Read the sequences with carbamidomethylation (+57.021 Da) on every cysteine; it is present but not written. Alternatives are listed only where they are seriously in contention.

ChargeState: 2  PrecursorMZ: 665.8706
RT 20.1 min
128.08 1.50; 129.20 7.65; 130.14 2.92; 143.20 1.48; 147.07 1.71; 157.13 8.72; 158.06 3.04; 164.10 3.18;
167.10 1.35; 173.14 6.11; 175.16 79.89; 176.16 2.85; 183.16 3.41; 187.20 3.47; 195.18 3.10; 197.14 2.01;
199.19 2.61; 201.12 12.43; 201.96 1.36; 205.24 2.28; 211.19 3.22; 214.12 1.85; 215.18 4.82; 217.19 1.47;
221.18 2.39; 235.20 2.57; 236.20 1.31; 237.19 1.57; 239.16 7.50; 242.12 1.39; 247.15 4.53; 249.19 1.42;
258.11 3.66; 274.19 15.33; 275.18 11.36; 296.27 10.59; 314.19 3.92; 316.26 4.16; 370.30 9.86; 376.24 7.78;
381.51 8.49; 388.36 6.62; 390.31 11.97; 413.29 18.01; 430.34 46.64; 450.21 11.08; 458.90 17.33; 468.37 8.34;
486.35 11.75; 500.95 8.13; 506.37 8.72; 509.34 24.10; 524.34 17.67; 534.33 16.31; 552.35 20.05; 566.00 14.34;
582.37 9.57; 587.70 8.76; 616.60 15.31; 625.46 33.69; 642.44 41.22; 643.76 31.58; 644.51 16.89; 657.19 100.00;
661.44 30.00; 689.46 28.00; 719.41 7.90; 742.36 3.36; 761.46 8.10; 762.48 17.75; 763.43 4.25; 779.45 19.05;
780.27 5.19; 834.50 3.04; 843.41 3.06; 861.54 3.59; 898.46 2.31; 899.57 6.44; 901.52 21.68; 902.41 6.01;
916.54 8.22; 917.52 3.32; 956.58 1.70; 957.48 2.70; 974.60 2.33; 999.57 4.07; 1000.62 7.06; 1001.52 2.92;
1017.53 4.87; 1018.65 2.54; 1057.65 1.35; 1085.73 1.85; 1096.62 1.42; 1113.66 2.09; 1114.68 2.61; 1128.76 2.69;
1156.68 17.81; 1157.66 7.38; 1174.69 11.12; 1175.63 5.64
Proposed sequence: VTITHHPDVRR
Estimated confidence: near certain
Runners-up: nothing close
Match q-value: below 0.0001
Neutral mass: 1329.727 Da
Order taken from the database: P7-D8, V9-R10
Peaks accounted for: 175.16 y1; 430.34 y3; 642.44 y5; 779.45 y6; 390.31 y6(2+); 916.54 y7; 458.90 y7(2+); 1017.53 y8; 509.34 y8(2+); 566.00 y9(2+); 616.60 y10(2+); 201.12 b2; 552.35 b5; 689.46 b6; 901.52 b8; 1156.68 b10; 157.13 y1-H2O; 413.29 y3-NH3; 761.46 y6-H2O; 762.48 y6-NH3; 898.46 y7-H2O; 899.57 y7-NH3; 999.57 y8-H2O; 1113.66 y9-NH3; 183.16 b2-H2O; 296.27 b3-H2O; 534.33 b5-H2O; 173.14 a2; 524.34 a5; 661.44 a6; 657.19 p-H2O(2+); 763.43 y6-NH3 13C; 780.27 y6 13C; 902.41 b8 13C; 917.52 y7 13C; 1018.65 y8 13C; 1157.66 b10 13C

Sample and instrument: The sample was prepared from Mycolicibacterium smegmatis. The sample: material: whole cells; medium: Middlebrook 7H9; time: mid-exponential phase (OD600 0.8); genotype: wild type. enzyme=trypsin. Instrument used: Orbitrap Fusion. Fragment masses are of low resolution, good to about 0.5 m/z.